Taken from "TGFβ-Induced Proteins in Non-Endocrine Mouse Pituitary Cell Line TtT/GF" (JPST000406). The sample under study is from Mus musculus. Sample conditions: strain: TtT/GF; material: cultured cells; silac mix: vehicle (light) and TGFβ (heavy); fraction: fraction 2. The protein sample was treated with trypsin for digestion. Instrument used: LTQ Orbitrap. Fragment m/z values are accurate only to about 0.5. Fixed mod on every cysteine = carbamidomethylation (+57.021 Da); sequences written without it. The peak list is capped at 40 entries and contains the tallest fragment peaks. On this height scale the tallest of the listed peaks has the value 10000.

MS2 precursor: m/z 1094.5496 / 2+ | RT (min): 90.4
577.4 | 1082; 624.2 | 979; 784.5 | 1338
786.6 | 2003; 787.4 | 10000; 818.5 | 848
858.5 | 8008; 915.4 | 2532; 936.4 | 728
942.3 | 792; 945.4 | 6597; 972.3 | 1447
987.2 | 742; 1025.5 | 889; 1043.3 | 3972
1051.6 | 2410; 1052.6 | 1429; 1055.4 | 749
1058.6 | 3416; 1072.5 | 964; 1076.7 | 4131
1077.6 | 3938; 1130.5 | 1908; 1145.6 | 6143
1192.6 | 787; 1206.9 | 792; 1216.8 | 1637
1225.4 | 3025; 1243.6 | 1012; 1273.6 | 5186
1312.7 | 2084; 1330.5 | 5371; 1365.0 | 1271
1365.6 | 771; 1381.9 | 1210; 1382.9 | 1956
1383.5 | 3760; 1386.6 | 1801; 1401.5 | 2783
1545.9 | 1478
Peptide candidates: {"ELMGEEILGASLSAPLTCYK(+6)": "probable"}
Calculated mass: 2187.0899 Da; Error: -2.4 ppm; Cleavages seen: 9 of 19; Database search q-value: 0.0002; Order taken from the database: E1-I7, P15-L16, T17-K20
Peak annotations: 577.4: y4 | 787.4: y6 +PL | 858.5: y7 +A | 945.4: y8 +S | 1058.6: y9 +L | 1145.6: y10 +S | 1216.8: y11 +A | 1273.6: y12 +G | 1386.6: y13 +L | 915.4: b8 | 972.3: b9 +G | 1043.3: b10 +A | 1130.5: b11 +S | 1243.6: b12 +L | 1330.5: b13 +S | 1401.5: b14 +A | 784.5: b7-H2O | 1025.5: b10-H2O | 1312.7: b13-H2O | 1383.5: b14-H2O